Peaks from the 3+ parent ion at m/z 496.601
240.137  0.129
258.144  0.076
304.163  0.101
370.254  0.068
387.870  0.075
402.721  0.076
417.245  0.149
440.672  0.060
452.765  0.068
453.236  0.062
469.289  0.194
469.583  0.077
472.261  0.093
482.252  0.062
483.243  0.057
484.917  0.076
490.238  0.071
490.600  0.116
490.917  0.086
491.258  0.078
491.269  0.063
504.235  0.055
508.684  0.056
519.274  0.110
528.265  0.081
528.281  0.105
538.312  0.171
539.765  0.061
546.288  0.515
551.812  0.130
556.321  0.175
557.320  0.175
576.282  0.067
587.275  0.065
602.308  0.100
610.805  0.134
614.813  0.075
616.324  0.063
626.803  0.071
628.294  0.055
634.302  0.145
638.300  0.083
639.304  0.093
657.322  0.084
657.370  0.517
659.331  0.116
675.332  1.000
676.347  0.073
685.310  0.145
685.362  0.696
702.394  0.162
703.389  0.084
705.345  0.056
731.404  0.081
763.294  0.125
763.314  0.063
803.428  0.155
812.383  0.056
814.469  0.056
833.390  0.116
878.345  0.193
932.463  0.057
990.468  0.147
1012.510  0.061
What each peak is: 675.33 = y5 | 685.36 = b6 | 657.37 = a6 | 546.29 = y4 | 469.29 = b4 | 556.32 = b5 | 538.31 = b5-H2O | 803.43 = y6 | 417.25 = y3 | 240.14 = int EK-H2O | 490.60 = parent-H2O+++ | 528.28 = y4-H2O | 304.16 = y2 | 602.31 = y10++ | 490.92 = parent-NH3+++ | 657.32 = y5-H2O | 258.14 = int EK | 370.25 = a3 | 932.46 = y7
Peptide: RQIASEKEEIER, secure, 99%
Molecular formula: C61H106N20O23
Monoisotopic mass: 1486.7740 Da
Share of listed intensity explained: 53%
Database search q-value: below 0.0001
Source protein: RalA-binding protein 1 (RALBP1, Q15311)
Protein positions: 505-516
Species: Homo sapiens
Precursor neutral mass: 1486.781 Da
Order not fixed by the main ion series: R1-Q2, I3-A4, E11-R12

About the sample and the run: The sample originates from Homo sapiens. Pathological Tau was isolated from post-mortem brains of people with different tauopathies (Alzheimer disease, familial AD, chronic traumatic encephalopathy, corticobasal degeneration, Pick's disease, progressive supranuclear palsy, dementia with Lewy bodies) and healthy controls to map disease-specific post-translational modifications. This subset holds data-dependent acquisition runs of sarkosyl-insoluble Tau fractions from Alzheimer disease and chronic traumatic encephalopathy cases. The sample: material: cerebral cortex; clinical group: chronic traumatic encephalopathy; extract: sarkosyl-insoluble fraction. The proteins had been digested by trypsin. These spectra were measured on timsTOF Pro.